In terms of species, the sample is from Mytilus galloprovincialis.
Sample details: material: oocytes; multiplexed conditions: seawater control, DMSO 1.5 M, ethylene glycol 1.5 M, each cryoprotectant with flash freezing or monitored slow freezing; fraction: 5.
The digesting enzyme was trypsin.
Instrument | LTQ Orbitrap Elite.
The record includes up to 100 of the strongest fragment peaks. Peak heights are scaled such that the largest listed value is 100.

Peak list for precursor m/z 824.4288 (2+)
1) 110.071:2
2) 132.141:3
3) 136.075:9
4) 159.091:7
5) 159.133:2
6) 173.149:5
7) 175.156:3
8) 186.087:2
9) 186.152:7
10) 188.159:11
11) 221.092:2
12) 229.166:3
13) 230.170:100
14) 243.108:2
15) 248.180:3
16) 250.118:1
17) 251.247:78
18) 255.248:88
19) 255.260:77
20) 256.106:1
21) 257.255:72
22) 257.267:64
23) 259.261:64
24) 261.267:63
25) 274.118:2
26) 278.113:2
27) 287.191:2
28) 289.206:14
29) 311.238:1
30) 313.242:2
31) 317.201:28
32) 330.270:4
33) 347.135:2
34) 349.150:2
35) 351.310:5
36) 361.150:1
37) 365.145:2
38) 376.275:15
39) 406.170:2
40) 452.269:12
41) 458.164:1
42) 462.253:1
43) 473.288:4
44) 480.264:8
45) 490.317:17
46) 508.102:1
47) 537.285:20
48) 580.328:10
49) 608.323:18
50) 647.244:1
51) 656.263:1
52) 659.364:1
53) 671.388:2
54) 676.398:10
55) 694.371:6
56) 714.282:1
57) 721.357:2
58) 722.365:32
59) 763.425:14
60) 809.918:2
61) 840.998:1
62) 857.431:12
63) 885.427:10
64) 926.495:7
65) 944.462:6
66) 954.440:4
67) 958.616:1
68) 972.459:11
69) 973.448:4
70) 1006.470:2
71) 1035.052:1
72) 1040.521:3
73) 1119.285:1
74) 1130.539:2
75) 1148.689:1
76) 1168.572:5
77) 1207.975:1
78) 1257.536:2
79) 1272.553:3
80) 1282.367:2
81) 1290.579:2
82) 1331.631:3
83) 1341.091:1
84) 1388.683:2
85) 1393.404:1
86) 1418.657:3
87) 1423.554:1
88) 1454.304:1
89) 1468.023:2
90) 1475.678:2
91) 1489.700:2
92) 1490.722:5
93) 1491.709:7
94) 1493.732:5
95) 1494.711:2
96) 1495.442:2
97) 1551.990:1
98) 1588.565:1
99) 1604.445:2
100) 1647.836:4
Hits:
1. [+229.1629]-SYGANYSWNK[+229.1629] (0.99)
Modified residues: a TMT 6/10/11-plex tag on the N-terminus and a TMT 6/10/11-plex tag on K10; Calculated mass: 1646.8459 Da; Error: -1.7 ppm; Share of listed intensity explained: 37%; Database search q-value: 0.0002; Source protein: NADH dehydrogenase [ubiquinone] iron-sulfur protein 4, mitochondrial (MGAL_10B053330, A0A8B6BM85); Position in protein: 118-127; Species: Mytilus galloprovincialis; Precursor neutral mass: 1646.843 Da; Residues the ladder does not order: none
Explained peaks: 376.28 [y1]; 490.32 [y2]; 676.40 [y3]; 763.43 [y4]; 926.50 [y5]; 317.20 [b1]; 480.26 [b2]; 537.29 [b3]; 608.32 [b4]; 722.37 [b5]; 885.43 [b6]; 972.46 [b7]; 473.29 [y2-NH3]; 659.36 [y3-NH3]; 462.25 [b2-H2O]; 954.44 [b7-H2O]; 289.21 [a1]; 452.27 [a2]; 580.33 [a4]; 694.37 [a5]; 857.43 [a6]; 944.46 [a7]; 243.11 [int. GAN]; 347.14 [int. NYS-H2O]; 349.15 [int. ANY]; 365.15 [int. NYS]; 406.17 [int. YGAN]; 136.08 [imm. Y]; 159.09 [imm. W]; 230.17 [intact tag]